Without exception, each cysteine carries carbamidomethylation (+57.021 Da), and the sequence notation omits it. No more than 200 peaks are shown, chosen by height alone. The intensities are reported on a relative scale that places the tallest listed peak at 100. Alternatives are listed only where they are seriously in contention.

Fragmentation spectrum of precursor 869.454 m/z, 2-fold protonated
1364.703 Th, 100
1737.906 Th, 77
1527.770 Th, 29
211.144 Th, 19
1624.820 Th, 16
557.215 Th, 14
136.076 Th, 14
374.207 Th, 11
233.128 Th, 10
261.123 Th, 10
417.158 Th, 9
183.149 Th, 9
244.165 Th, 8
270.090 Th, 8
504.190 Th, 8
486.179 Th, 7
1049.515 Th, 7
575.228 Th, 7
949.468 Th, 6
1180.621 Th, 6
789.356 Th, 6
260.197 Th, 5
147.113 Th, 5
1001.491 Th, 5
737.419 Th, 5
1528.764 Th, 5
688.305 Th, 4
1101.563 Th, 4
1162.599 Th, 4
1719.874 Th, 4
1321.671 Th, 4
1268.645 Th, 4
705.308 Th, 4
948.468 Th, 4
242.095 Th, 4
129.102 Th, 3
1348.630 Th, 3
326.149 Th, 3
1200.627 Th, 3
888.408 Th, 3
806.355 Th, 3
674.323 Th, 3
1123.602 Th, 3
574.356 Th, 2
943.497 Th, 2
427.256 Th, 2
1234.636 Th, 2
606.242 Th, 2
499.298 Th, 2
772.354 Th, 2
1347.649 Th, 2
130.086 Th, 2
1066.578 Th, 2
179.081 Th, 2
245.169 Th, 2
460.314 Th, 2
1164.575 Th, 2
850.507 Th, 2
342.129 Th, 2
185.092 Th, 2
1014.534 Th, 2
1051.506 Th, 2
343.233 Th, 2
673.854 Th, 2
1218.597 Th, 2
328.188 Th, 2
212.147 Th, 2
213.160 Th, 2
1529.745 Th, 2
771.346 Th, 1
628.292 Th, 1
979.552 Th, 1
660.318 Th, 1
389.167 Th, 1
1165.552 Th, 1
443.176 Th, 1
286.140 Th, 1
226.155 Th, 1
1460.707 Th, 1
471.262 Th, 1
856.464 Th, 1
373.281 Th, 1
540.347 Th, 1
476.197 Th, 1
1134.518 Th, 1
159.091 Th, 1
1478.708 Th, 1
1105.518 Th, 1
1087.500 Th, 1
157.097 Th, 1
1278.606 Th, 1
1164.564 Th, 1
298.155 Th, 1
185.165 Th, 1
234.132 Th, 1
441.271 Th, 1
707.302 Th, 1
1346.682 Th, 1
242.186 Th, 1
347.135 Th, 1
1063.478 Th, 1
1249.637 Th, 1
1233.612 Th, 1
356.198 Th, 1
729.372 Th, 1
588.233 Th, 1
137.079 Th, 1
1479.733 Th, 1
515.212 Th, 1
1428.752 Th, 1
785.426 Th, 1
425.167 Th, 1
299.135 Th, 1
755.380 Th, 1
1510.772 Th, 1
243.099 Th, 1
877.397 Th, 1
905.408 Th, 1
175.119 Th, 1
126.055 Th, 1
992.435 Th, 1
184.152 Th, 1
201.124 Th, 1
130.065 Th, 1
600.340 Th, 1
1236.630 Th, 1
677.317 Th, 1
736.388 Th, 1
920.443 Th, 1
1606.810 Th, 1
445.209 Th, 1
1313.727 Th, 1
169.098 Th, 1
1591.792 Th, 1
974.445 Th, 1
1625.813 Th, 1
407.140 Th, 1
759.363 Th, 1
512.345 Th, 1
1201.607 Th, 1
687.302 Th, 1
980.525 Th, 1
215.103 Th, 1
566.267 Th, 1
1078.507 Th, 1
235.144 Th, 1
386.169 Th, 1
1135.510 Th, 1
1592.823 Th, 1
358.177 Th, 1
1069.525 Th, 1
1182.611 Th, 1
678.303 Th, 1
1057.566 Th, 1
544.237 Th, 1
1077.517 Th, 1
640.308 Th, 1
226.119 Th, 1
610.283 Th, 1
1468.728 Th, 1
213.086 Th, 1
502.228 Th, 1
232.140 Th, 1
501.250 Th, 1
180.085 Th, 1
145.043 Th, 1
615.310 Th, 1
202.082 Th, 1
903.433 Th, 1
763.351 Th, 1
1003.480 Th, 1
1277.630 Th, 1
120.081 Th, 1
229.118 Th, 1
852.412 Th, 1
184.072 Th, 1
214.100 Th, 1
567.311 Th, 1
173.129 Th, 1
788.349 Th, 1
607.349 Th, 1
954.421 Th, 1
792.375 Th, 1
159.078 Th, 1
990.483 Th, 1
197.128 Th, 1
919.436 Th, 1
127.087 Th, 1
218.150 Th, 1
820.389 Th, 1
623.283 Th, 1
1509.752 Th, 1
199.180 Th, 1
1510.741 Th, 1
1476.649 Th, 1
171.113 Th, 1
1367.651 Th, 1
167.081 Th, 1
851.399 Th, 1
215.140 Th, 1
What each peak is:
- y1-H2O, 129.102
- y1-NH3, 130.086
- imm Y, 136.076
- imm Y iso1, 137.079
- y1, 147.113
- internal PS-CO, 157.097
- internal PS-H2O, 167.081
- internal SL-CO, 173.129
- a2, 183.149
- internal NS-H2O, 184.072
- a2 iso1, 184.152
- internal PS, 185.092
- internal SL, 201.124
- internal NS, 202.082
- b2, 211.144
- b2 iso1, 212.147
- internal PY-CO, 233.128
- internal PY-CO iso1, 234.132
- y2-H2O, 242.186
- y2, 260.197
- internal PY, 261.123
- internal PSGG, 299.135
- b3-H2O, 356.198
- internal PYP, 358.177
- y3, 373.281
- b3, 374.207
- internal PSGGS, 386.169
- internal PYPS, 445.209
- y4, 460.314
- b4, 471.262
- internal PYPSG, 502.228
- internal PSGGSE, 515.212
- y5, 574.356
- b6, 615.310
- y13-H2O++, 673.854
- y6, 737.419
- y14-H2O++, 755.380
- b8, 759.363
- y7, 850.507
- b9, 888.408
- y8, 979.552
- b10, 1001.491
- y9, 1066.578
- y10, 1123.602
- y11-H2O, 1162.599
- b11, 1164.564
- y11, 1180.621
- y12-H2O, 1249.637
- b12, 1278.606
- y13-H2O, 1346.682
- y13, 1364.703
- b14-H2O, 1460.707
- b14, 1478.708
- y14-H2O, 1509.752
- y14, 1527.770
- y14 iso1, 1528.764
- b15, 1591.792
- y15-H2O, 1606.810
- y15, 1624.820
- y15 iso1, 1625.813
- prec, 1737.906
Top hit: IPYPSGGSEIYNSLLK [99%]
Modifications: none
Molecular formula: C80H124N18O25
Bonds covered: 15 of 15

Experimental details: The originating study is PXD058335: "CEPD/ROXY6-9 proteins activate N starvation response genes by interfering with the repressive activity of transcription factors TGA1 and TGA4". Sample species: Arabidopsis thaliana. Enzyme: trypsin. Mass spectrometer: Q Exactive HF. Fragment m/z values are singly charged equivalents where a charge could be assigned, and as recorded otherwise.